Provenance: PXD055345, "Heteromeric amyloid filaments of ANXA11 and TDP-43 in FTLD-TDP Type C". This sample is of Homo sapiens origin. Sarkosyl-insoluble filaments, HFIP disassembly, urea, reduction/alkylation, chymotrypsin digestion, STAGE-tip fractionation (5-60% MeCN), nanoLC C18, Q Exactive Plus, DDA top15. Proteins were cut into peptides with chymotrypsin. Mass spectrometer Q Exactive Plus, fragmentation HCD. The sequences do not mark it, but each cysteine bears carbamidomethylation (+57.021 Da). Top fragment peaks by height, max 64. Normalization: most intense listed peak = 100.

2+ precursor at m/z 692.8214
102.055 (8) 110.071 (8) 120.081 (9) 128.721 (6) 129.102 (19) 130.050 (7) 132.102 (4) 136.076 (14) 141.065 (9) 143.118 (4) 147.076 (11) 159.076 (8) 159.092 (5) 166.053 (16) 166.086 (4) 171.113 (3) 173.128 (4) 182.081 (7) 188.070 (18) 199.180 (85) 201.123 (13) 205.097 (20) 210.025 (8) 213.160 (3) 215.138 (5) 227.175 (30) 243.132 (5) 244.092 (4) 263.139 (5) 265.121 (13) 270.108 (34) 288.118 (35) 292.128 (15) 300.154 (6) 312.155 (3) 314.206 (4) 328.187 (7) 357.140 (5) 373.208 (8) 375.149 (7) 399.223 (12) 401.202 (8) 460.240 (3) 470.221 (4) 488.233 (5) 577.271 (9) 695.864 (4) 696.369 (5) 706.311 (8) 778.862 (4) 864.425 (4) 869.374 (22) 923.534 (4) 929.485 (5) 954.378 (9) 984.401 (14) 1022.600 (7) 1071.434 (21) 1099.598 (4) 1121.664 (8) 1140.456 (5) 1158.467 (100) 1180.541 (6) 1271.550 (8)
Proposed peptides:
1) LLSSDYERSEW, probability 99%
Elemental formula: C61H89N15O22; Monoisotopic mass: 1383.6307 Da; Precursor error: -1.7 ppm; Backbone bonds with an ion: 8 of 10; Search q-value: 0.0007; Protein: Active breakpoint cluster region-related protein (ABR, Q12979); Protein positions: 440-450; Order not shown by the fragments: R8-E10
Fragment matches:
- 102.06: immonium E
- 136.08: immonium Y
- 159.09: immonium W
- 173.13: int. LS-28
- 199.18: a2
- 201.12: int. LS
- 205.10: y1
- 227.18: b2
- 314.21: b3
- 577.27: y4
- 706.31: y5
- 869.37: y6
- 984.40: y7
- 1071.43: y8
- 1140.46: y9-18
- 1158.47: y9
- 1180.54: b10
- 1271.55: y10